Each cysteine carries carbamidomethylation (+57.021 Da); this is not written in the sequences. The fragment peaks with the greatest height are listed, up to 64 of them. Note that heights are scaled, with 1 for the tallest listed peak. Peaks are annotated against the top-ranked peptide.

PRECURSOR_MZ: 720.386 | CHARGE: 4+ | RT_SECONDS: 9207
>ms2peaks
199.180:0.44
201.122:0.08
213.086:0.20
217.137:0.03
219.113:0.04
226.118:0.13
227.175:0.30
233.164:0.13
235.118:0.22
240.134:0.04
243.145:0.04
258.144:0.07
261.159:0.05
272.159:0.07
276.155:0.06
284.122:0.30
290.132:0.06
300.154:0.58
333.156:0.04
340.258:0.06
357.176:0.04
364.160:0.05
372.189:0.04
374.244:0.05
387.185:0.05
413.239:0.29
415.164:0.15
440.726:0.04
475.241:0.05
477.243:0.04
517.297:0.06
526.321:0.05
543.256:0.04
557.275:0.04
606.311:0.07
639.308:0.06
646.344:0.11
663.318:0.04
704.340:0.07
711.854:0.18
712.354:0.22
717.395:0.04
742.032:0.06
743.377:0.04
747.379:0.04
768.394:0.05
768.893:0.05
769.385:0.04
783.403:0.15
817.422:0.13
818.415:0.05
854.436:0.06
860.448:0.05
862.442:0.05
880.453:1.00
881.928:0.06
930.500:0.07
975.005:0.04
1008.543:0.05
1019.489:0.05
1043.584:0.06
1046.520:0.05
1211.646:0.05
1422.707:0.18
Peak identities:
| m/z | ion |
|---|---|
| 880.453 | y(7) |
| 300.154 | b(3) |
| 199.180 | internal II-CO |
| 227.175 | internal II |
| 284.122 | internal PDA |
| 413.239 | b(4) |
| 712.354 | y(12)^2+ M+1 |
| 235.118 | internal PH |
| 213.086 | internal PD |
| 711.854 | y(12)^2+ |
| 1422.707 | y(12) |
| 415.164 | internal PDAM |
| 783.403 | y(6) |
| 233.164 | internal IF-CO |
| 646.344 | y(5) |
| 272.159 | a(3) |
| 258.144 | y(2)-H2O |
| 276.155 | y(2) |
| 340.258 | internal IIL |
| 517.297 | y(4) |
| 387.185 | y(3)-NH3 |
| 374.244 | internal LIF |
| 261.159 | internal IF |
| 1046.520 | y(18)^2+ |
| 1008.543 | y(8) |
| 526.321 | b(5) |
| 768.893 | y(13)^2+ M+1 |
| 862.442 | y(7)-H2O |
| 364.160 | internal PHE |
| 768.394 | y(13)^2+ |
| 477.243 | internal PHEI |
| 372.189 | internal KQD |
| 243.145 | internal NK |
| 663.318 | y(11)^2+ |
| 440.726 | y(7)^2+ |
| 219.113 | internal FA |
| 543.256 | internal PDAMK |
| 333.156 | internal FAN |
| 357.176 | internal QDL |
Leading candidate: DAIILIFANKQDLPDAMKPHEIQEK via the M+1 peak (strong, 90%)
Modified residues: none
Monoisotopic mass: 2876.5106 Da
Explained intensity: 79%
Taxon: Homo sapiens
Order not shown by the fragments: D1-I3, I6-F7, A8-D12, D15-M17, I22-Q23, E24-K25

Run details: Sampled organism(s): Homo sapiens. Protease for the digest: trypsin. Fragmentation was done with HCD.